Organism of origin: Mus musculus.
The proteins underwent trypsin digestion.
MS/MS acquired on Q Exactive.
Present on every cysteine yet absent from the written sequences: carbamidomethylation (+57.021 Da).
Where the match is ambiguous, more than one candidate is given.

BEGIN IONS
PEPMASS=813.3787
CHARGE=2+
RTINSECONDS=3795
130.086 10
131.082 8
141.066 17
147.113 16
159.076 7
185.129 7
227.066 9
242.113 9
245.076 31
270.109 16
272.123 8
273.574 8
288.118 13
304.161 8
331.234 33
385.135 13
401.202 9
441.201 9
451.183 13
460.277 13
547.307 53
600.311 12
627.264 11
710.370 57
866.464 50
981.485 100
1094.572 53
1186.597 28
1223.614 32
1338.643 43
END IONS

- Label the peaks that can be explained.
  y1 = 147.113, y3 = 331.234, y4 = 460.277, y5 = 547.307, y6 = 710.370, y7 = 866.464, y8 = 981.485, y9 = 1094.572, y10 = 1223.614, y11 = 1338.643, b2 = 159.076, b3 = 288.118, y1-NH3 = 130.086, b2-H2O = 141.066, b3-H2O = 270.109, b4-H2O = 385.135, b6-H2O = 627.264, a2 = 131.082, internal AL = 185.129, internal ED-H2O = 227.066, internal ED = 245.076, internal DK(fo) = 272.123, internal SEAL = 401.202, internal YSEA = 451.183

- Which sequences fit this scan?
  GTEDELDK(fo)YSEALK [90%]

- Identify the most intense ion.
  The peak at m/z 981.485 belongs to y8, i.e. the last 8 residues (DKYSEALK), charge 1+.

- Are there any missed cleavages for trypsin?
  None were missed.